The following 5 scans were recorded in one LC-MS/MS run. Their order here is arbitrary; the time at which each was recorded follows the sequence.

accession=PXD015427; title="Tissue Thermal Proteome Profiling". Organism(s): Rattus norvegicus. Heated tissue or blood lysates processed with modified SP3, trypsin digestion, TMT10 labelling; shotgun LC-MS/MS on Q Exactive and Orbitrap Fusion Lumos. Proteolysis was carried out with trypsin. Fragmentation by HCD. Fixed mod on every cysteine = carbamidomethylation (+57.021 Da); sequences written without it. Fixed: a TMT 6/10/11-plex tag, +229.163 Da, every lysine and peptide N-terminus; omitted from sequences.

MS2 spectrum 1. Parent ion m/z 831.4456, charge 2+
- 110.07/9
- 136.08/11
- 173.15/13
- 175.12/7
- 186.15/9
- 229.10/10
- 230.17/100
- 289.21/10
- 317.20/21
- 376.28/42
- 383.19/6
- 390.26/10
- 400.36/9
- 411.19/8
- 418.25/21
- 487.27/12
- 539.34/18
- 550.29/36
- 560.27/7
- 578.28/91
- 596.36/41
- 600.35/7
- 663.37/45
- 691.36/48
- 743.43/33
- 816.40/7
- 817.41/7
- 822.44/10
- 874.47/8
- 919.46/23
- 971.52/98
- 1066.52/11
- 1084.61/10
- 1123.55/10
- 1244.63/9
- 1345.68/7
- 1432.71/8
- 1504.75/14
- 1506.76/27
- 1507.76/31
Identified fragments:
y1 +K	376.28
y2 +Y	539.34
y3 +G	596.36
y4 +F	743.43
y5 +M	874.47
y6 +P	971.52
y7 +L	1084.61
y8 +C	1244.63
y9 +T	1345.68
b1 +S	317.20
b2 +T	418.25
b3 +C	578.28
b4 +L	691.36
b6 +PM	919.46
b7 +F	1066.52
b8 +G	1123.55
b3-H2O	560.27
a1	289.21
a2	390.26
a3	550.29
a4	663.37
p-H2O^2	822.44
internal PM	229.10
imm(Y)	136.08
cleaved tag	230.17
Leading candidate: STCLPMFGYK
Probability correct: 99%
Other contenders: none found
Retention time: 54.5 min

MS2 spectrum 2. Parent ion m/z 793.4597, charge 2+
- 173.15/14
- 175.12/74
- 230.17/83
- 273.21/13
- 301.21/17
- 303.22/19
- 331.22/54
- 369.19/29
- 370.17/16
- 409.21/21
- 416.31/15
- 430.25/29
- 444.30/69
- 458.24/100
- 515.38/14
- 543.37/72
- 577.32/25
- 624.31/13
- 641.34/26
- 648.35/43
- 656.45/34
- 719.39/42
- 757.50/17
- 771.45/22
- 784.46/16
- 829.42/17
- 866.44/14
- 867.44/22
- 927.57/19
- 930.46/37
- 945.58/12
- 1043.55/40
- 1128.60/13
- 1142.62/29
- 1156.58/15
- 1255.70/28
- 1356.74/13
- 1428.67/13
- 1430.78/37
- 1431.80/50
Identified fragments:
y1 +R	175.12
y6	641.34
y8 +ST	829.42
y9 +T	930.46
y10 +I	1043.55
y11 +V	1142.62
y12 +L	1255.70
b1 +T	331.22
b2 +L	444.30
b3 +V	543.37
b4 +I	656.45
b5 +T	757.50
b7 +ST	945.58
y3-NH3	369.19
y6-NH3	624.31
b7-H2O	927.57
a1	303.22
a2	416.31
a3	515.38
p-H2O^2	784.46
internal ASPN	370.17
cleaved tag	230.17
Leading candidate: TLVITSTPASPNR
Probability correct: 99%
Other contenders: none found
Probably co-isolated: AEFAAPPVDAPDR/2 at m/z 792.91, with b2 430.25, y4 458.24, b3 577.32, b4 648.35, b5 719.39, y8 866.44
Retention time: 40.6 min

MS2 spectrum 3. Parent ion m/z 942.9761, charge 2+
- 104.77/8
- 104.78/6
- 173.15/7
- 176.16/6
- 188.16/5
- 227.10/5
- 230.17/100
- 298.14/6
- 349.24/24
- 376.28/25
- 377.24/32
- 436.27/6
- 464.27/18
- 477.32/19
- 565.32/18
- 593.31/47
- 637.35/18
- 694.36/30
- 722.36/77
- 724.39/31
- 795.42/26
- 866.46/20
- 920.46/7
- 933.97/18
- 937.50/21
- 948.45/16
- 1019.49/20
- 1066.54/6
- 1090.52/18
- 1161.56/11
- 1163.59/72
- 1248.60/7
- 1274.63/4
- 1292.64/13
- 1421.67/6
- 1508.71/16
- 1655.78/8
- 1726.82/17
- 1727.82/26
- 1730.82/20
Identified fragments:
y1 +K	376.28
y2 +T	477.32
y3 +C	637.35
y4 +S	724.39
y5 +A	795.42
y6 +A	866.46
y7 +A	937.50
y8 +E	1066.54
y9 +P	1163.59
y10 +E	1292.64
y11 +E	1421.67
y12 +S	1508.71
b1 +F	377.24
b2 +S	464.27
b3 +E	593.31
b4 +E	722.36
b6 +PE	948.45
b7 +A	1019.49
b8 +A	1090.52
b9 +A	1161.56
b10 +S	1248.60
y10-H2O	1274.63
a1	349.24
a2	436.27
a3	565.32
a4	694.36
a6	920.46
p-H2O^2	933.97
internal EP	227.10
internal PEA	298.14
cleaved tag	230.17
Leading candidate: FSEEPEAAASCTK
Probability correct: 99%
Other contenders: none found
Retention time: 35.7 min

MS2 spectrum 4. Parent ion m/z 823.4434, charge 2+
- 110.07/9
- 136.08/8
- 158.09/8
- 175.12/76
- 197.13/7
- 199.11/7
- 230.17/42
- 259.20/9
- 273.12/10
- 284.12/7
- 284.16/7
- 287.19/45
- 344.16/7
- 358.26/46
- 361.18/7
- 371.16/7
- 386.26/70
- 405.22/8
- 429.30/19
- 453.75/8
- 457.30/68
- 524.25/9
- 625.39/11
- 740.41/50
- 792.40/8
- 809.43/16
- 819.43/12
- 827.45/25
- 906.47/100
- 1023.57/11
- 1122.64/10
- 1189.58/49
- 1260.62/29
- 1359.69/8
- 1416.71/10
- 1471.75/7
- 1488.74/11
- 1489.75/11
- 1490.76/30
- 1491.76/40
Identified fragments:
y1 +R	175.12
y3 +AD	361.18
y4 +Y	524.25
y7 +PVV	819.43
y8 +S	906.47
y11 +PAD	1189.58
y12 +A	1260.62
y13 +V	1359.69
b1 +G	287.19
b2 +V	386.26
b3 +A	457.30
b5 +PA	625.39
b6 +D	740.41
b7 +S	827.45
b9 +PV	1023.57
b10 +V	1122.64
y1-NH3	158.09
y2-NH3	273.12
y3-NH3	344.16
b7-H2O	809.43
a1	259.20
a2	358.26
a3	429.30
internal PV	197.13
internal PAD	284.12
internal SPV	284.16
internal PADS	371.16
imm(Y)	136.08
cleaved tag	230.17
Leading candidate: GVAPADSPVVYADR
Probability correct: 99%
Other contenders: none found
Retention time: 38.0 min

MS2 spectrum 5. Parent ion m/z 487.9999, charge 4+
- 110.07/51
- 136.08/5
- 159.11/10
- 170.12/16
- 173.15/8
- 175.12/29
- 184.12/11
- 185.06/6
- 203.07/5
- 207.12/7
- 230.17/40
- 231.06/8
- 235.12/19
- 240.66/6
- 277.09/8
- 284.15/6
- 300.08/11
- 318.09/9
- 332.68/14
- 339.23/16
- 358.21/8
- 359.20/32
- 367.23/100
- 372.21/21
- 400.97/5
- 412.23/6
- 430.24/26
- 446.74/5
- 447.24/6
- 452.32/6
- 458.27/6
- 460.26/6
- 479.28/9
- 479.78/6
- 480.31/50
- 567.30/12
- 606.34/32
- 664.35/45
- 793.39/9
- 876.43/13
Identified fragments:
y1 +R	175.12
y3 +PS	359.20
y4 +A	430.24
y5 +H	567.30
y5^2	284.15
y6 +P	664.35
y6^2	332.68
y7 +E	793.39
b1 +H	367.23
b1^2	184.12
b2 +L	480.31
b2^2	240.66
b5^2 +LDD	412.23
y8-CH4SO	876.43
b6-H2O^2	446.74
a1	339.23
a2	452.32
internal DS-H2O	185.06
internal DS	203.07
internal PH-CO	207.12
internal DD	231.06
internal PH	235.12
internal M(ox)E	277.09
internal DDS-H2O	300.08
internal DDS	318.09
imm(H)	110.07
cleaved tag	230.17
b6-H2O^2 iso1	447.24
Leading candidate: HLLDDSVM(ox)EPHAPSR
Probability correct: 99%
Other contenders: none found
Retention time: 31.5 min